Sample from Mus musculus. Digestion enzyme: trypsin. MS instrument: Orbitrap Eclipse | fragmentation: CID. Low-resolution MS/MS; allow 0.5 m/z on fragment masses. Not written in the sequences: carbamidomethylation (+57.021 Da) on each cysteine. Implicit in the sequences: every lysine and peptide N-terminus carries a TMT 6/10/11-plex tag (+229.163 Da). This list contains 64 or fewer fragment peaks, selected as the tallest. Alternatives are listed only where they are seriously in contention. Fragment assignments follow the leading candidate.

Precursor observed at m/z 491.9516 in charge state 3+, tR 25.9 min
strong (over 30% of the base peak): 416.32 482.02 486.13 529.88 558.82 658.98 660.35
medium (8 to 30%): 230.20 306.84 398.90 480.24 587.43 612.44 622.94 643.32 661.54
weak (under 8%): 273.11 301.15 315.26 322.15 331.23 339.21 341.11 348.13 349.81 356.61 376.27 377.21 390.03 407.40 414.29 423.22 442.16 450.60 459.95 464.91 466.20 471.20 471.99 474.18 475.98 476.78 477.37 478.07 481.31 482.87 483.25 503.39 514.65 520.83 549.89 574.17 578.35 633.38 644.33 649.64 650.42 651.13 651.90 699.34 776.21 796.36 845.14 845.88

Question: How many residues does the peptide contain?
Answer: It has 10 residues.

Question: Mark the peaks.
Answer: {"y1+": 376.27, "y1+ isotope": 377.21, "y5++": 407.40, "b2+": 416.32, "b8++": 471.99, "y8++": 529.88, "b9++": 549.89, "y9++": 587.43, "y3-NH3+": 612.44, "b5-H2O+": 643.32, "b5-H2O+ isotope": 644.33}

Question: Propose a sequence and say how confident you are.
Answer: ADSASPSPRK - 99%

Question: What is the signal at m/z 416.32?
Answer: m/z 416.32 represents b2+, namely the first 2 residues (AD), charge 1+.

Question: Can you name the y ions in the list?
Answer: y1, y5, y8 and y9.